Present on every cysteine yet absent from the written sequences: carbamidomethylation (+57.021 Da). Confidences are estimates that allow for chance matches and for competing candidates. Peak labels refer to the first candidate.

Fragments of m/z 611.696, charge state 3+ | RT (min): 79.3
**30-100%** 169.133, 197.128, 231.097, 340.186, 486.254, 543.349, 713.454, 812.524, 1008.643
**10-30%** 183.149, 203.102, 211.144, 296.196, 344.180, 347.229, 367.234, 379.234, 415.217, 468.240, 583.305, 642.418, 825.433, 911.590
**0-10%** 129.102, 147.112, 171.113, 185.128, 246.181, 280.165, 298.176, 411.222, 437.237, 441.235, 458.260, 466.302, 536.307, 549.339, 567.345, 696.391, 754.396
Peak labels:
543.349	y5
812.524	y8
713.454	y7
1008.643	y10
169.133	int PV-CO
197.128	int PV
340.186	int PIE
231.097	b2
486.254	b5
642.418	y6
825.433	b8
203.102	a2
183.149	int PI-CO
367.234	int PVVA
211.144	int PI
911.590	y9
344.180	b3
347.229	y3
583.305	b6
468.240	b5-H2O
296.196	int PVV
415.217	b4
466.302	int PVVAV
298.176	int PVT
536.307	int PIEPV
411.222	int APIE
280.165	int PVT-H2O
171.113	int VA
458.260	a5
147.112	y1
696.391	b7
129.102	y1-H2O
185.128	int LA
437.237	int PIEP
246.181	y2
Assignment: TELAAPIEPVVAVPVTVK
Match confidence: 0.99
Mods: none | Chemical formula: C85H145N19O25 | Calculated monoisotopic mass: 1832.0659 Da | Share of listed intensity explained: 96% | Backbone bonds with an ion: 15 of 17 | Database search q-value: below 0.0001 | Protein: Reticulon-like protein (SMACR_00989, A0A8S8ZN34) | Location: 335-352 | Neutral mass: 1832.066 Da | Stretches of unproven order: T1-E2, P14-V15

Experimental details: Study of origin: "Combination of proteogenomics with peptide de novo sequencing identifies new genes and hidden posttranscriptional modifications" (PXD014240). The sample comes from Sordaria macrospora. The digesting enzyme was trypsin.